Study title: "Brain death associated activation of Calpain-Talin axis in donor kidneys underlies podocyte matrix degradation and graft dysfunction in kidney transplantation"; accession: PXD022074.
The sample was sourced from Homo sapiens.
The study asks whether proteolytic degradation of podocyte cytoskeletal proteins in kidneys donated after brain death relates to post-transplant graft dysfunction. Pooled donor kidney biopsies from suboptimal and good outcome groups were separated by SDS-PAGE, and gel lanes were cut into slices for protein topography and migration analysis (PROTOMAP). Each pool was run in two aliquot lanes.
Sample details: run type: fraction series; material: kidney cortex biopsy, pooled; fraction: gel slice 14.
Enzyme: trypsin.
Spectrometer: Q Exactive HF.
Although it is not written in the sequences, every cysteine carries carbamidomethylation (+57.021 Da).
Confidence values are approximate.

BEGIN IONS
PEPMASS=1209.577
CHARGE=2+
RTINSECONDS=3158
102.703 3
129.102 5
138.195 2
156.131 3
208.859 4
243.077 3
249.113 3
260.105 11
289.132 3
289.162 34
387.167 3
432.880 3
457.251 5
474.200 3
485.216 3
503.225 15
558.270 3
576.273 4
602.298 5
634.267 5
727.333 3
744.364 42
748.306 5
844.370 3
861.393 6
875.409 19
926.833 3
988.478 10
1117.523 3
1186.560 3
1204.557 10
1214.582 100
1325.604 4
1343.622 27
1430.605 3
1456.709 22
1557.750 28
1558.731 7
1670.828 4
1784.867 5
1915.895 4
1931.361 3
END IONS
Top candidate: VCKDMNLTLEPEIMPAATDNR (very high, 99%)
Chemical formula: C100H168N28O35S3 | Intensity explained: 88% | Bonds covered: 14 of 20 | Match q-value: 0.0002 | Protein match: Aminoacylase-1 (ACY1, Q03154) | Protein positions: 330-350 | Taxon: Homo sapiens
Identified fragments: y2 289.162, y5 576.273, y7 744.364, y8 875.409, y9 988.478, y10 1117.523, y11 1214.582, y12 1343.622, y13 1456.709, y14 1557.750, y15 1670.828, y16 1784.867, y17 1915.895, b2 260.105, b4 503.225, b5 634.267, b6 748.306, b7 861.393, b10 1204.557, y3-NH3 387.167, y5-H2O 558.270, y7-NH3 727.333, y12-H2O 1325.604, b4-H2O 485.216, b7-NH3 844.370, b10-H2O 1186.560, CK internal 289.132, DMNL internal 474.200